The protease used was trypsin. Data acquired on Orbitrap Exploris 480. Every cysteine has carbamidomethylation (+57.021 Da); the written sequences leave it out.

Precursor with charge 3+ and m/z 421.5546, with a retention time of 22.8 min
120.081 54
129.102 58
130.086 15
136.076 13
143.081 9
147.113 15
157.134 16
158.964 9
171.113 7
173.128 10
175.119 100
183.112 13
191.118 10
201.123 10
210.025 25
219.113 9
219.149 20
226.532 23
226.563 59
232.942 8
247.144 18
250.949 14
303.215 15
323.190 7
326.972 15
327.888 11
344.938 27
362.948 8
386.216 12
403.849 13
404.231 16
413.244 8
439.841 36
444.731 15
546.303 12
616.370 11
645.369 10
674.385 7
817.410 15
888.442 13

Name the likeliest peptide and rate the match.
GVFAAGDVQDKR (high)

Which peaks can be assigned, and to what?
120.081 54 imm. F
129.102 58 a2
130.086 15 ?
136.076 13 ?
143.081 9 ?
147.113 15 ?
157.134 16 ?
158.964 9 ?
171.113 7 ?
173.128 10 ?
175.119 100 y1
183.112 13 ?
191.118 10 ?
201.123 10 ?
210.025 25 ?
219.113 9 ?
219.149 20 ?
226.532 23 ?
226.563 59 ?
232.942 8 ?
247.144 18 ?
250.949 14 ?
303.215 15 y2
323.190 7 y5++
326.972 15 ?
327.888 11 ?
344.938 27 ?
362.948 8 ?
386.216 12 ?
403.849 13 ?
404.231 16 ?
413.244 8 ?
439.841 36 ?
444.731 15 y8++
546.303 12 y4
616.370 11 ?
645.369 10 y5
674.385 7 ?
817.410 15 y7
888.442 13 y8

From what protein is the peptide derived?
thioredoxin-disulfide reductase (NADPH) (DAEQUDRAFT_741476, A0A165LB23, Daedalea quercina), residues 373 to 384; the same sequence is also encoded elsewhere (other genes: 1).